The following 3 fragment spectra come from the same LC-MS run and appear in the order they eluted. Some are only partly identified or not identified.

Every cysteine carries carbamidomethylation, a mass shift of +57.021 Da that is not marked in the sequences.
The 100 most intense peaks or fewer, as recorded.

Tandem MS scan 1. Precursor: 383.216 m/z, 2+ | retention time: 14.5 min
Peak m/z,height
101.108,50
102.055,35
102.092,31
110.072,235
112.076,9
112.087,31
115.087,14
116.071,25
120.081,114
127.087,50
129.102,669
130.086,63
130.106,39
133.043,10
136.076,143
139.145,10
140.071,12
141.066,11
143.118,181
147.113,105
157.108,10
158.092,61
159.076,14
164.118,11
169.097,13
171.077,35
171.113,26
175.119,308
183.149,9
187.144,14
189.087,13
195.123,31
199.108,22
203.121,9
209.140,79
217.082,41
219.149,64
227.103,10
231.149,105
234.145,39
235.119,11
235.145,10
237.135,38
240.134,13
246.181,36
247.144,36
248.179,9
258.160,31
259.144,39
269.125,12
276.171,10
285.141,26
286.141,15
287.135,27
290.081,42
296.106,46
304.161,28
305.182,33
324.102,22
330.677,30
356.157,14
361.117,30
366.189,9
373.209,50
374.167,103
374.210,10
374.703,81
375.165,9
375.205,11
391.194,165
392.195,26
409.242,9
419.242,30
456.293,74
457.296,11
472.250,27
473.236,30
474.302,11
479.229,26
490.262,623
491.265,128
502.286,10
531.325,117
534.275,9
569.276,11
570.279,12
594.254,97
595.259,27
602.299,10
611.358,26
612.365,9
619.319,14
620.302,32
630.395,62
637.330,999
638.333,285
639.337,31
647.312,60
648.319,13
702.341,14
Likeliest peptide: not identified

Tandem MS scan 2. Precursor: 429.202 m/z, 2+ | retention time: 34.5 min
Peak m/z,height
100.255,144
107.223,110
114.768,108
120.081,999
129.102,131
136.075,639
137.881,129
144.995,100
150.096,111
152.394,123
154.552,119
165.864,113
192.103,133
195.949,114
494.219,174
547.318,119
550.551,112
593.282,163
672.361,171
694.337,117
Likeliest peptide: YTVMMGR
Confidence: medium, 80%
Ion assignments: 494.219 y4 | 593.282 y5 +V | 694.337 y6 +T | 136.075 imm. Y

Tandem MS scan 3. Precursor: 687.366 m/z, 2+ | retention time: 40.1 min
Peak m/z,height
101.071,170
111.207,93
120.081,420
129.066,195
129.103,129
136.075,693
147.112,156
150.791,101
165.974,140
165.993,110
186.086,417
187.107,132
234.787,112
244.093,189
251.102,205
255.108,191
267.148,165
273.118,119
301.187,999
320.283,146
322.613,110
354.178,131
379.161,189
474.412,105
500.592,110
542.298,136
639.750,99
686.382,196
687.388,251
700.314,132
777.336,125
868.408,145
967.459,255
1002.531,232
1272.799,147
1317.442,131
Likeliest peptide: GQSVTITSDAIPGK
Confidence: medium, 80%
Ion assignments: 147.112 y1 +K | 301.187 y3 +PG | 1002.531 y10 | 186.086 b2 +GQ | 273.118 b3 +S | 129.103 y1-H2O | 187.107 y2-NH3 | 542.298 y11-H2O++ | 255.108 b3-H2O | 354.178 b4-H2O | 101.071 imm. Q

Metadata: The sample originates from Bacillus amyloliquefaciens. Culture supernatant proteins precipitated with ammonium sulfate, FASP digestion with trypsin, C18 desalting; nanoLC-MS/MS on C18 (60 min gradient) with Q Exactive, positive mode, data-dependent top10 HCD. The sample: strain: Ba168 (CGMCC 6462); material: culture supernatant proteins; medium: inorganic nitrogen medium (glucose, ammonium sulfate); time: 72 h; extract: ammonium sulfate precipitate, tryptic digest. Digestion was done with trypsin. MS instrument: Q Exactive.